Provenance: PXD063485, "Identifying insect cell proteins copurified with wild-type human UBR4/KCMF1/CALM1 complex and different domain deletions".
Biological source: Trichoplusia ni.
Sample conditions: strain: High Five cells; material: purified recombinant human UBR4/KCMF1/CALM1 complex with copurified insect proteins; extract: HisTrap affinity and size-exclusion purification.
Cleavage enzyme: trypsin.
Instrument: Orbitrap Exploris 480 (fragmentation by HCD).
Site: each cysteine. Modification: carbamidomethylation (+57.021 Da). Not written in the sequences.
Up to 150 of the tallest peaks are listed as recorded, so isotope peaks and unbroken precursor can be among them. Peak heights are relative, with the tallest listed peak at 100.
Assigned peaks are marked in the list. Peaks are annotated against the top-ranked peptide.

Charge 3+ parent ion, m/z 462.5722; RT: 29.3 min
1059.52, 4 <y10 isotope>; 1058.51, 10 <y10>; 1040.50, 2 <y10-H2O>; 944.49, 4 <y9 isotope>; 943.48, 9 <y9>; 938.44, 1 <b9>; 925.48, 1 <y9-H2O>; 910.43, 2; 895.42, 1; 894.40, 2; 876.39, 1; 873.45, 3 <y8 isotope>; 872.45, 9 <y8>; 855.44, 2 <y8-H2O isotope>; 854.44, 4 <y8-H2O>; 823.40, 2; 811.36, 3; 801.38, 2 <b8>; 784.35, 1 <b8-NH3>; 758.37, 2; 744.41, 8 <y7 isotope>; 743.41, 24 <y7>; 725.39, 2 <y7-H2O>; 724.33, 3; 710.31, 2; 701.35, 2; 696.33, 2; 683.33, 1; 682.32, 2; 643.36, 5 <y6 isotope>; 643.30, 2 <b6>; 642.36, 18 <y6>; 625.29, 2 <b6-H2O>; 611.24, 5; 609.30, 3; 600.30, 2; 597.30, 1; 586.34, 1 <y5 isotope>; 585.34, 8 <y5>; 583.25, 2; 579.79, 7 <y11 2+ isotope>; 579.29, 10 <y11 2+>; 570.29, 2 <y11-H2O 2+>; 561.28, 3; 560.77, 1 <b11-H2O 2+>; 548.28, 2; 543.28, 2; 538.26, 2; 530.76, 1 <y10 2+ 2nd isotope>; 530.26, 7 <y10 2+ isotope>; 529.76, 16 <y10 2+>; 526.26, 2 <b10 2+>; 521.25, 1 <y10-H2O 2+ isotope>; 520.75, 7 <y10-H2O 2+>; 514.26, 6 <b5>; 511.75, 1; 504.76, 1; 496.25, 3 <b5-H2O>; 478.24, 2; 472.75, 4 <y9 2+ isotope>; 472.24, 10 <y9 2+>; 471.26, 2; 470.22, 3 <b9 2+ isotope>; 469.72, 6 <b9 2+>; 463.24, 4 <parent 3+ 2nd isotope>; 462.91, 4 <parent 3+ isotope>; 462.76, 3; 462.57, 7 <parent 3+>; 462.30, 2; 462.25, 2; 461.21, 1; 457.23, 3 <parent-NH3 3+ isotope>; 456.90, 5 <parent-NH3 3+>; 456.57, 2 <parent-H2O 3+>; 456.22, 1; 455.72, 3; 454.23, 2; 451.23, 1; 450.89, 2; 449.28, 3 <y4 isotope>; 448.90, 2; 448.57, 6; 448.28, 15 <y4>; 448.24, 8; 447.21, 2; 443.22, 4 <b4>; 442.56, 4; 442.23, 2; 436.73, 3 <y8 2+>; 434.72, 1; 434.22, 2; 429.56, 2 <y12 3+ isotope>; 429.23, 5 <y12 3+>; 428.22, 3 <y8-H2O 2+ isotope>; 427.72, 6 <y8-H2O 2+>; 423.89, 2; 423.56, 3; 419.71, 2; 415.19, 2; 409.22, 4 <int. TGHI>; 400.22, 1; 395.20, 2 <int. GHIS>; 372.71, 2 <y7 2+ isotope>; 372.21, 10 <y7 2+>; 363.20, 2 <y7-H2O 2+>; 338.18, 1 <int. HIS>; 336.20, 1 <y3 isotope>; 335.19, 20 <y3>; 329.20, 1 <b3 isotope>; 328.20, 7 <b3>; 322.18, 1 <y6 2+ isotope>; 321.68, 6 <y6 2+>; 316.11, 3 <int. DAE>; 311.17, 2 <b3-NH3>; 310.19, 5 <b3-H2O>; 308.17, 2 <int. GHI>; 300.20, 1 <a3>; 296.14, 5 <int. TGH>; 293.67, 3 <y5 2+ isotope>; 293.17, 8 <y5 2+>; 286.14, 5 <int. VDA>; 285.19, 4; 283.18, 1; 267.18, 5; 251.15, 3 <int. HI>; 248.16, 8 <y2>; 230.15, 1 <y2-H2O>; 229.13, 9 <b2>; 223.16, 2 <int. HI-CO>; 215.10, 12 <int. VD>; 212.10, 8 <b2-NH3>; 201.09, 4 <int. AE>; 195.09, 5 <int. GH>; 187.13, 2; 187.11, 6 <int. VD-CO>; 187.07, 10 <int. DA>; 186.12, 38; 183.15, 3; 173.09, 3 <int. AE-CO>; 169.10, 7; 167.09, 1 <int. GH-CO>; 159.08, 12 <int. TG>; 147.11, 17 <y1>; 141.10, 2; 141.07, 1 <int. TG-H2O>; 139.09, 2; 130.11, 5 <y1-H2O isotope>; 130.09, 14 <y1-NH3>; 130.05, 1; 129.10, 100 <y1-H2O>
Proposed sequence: [Carbamyl]-GKVDAETGHISTK - probable
Modified residues: carbamylation on the N-terminus
Matched intensity: 77%
Bonds covered: 12 of 12
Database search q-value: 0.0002
Organism: Trichoplusia ni
Order not fixed by the main ion series: none